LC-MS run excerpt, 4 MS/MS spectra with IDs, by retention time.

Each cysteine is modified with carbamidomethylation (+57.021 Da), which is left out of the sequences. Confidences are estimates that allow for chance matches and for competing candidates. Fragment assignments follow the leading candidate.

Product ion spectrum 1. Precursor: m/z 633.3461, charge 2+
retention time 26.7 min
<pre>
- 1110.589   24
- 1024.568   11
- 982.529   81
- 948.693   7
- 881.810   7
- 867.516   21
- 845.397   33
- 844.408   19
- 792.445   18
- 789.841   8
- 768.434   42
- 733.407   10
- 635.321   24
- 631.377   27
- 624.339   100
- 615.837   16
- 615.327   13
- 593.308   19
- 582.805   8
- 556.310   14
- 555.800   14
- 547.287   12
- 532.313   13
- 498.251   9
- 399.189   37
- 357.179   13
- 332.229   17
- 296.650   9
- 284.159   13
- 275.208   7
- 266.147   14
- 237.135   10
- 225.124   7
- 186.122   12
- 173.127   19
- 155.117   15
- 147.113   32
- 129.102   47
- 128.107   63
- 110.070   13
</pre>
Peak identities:
y1	147.113
y2	275.208
y3	332.229
y5	532.313
y6	631.377
y7	768.434
y8	867.516
y9	982.529
y10	1110.589
y10(2+)	555.800
b2	284.159
b3	399.189
b4	498.251
b5	635.321
y1-H2O	129.102
y10-NH3(2+)	547.287
b2-H2O	266.147
a1	128.107
p-H2O(2+)	624.339
int. GK	186.122
int. VH	237.135
int. VAEG	357.179
imm(H)	110.070
Best hit: [+42.0106]-LQDVHVAEGKK - 99%

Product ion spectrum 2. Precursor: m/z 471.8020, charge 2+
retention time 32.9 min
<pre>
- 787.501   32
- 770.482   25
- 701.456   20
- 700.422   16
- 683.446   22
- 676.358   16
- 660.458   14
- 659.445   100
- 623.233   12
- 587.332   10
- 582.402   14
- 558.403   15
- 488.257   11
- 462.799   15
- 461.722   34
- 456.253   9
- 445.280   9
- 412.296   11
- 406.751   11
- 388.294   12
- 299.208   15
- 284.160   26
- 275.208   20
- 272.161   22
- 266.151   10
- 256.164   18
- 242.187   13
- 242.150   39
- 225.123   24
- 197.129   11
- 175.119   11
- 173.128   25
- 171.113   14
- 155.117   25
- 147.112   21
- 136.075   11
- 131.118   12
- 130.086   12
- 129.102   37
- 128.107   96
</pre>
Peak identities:
y1	147.112
y2	275.208
y3	388.294
y5	558.403
y6	659.445
y7	787.501
b2	284.160
b4	456.253
y1-H2O	129.102
y1-NH3	130.086
y7-NH3	770.482
b2-H2O	266.151
a1	128.107
a2	256.164
p-H2O(2+)	462.799
int. AV	171.113
int. LK	242.187
int. TAV	272.161
Best hit: [+42.0106]-LQTAVLKK - 99%

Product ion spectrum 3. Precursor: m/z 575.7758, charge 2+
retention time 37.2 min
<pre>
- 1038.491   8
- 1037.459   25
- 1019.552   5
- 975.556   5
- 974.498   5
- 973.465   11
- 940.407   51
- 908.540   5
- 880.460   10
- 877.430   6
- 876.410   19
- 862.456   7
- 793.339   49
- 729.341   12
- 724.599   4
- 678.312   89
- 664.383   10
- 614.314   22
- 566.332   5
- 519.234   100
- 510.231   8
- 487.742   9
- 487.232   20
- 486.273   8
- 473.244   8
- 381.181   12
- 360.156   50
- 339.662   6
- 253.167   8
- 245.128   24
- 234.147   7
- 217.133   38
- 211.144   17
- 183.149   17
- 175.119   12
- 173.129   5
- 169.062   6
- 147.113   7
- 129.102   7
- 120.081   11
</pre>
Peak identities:
y1	147.113
y2	234.147
y3	381.181
y4	510.231
y6	678.312
y6(2+)	339.662
y7	793.339
y8	940.407
y9	1037.459
y9(2+)	519.234
b2	211.144
b4	473.244
y1-H2O	129.102
y6-CH4SO	614.314
y7-CH4SO	729.341
y8-CH4SO	876.410
y9-CH4SO	973.465
y9-CH4SO(2+)	487.232
a2	183.149
int. PF-CO	217.133
int. PF	245.128
int. PFD	360.156
imm(F)	120.081
Best hit: IPFDPAEM[+15.9949]SK - 99%

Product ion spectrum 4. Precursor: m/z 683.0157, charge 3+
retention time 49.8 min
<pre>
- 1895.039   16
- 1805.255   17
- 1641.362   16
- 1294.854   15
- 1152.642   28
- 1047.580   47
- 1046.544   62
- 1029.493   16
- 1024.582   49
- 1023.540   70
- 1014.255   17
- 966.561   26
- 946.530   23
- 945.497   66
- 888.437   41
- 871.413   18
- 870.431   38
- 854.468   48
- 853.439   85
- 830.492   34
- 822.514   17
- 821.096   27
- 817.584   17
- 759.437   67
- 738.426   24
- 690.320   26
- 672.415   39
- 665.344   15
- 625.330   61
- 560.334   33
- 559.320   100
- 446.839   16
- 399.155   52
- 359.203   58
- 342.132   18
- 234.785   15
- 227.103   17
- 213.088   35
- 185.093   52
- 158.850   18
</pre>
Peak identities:
y3	359.203
y5	559.320
y6	672.415
y7	759.437
y9	945.497
y10	1046.544
b5	690.320
Best hit: [+42.0106]-QKEFDPTITDASLSLPSR - 90%

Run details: In terms of species, the sample is from Homo sapiens. enzyme=trypsin. The peptide ions were fragmented by HCD.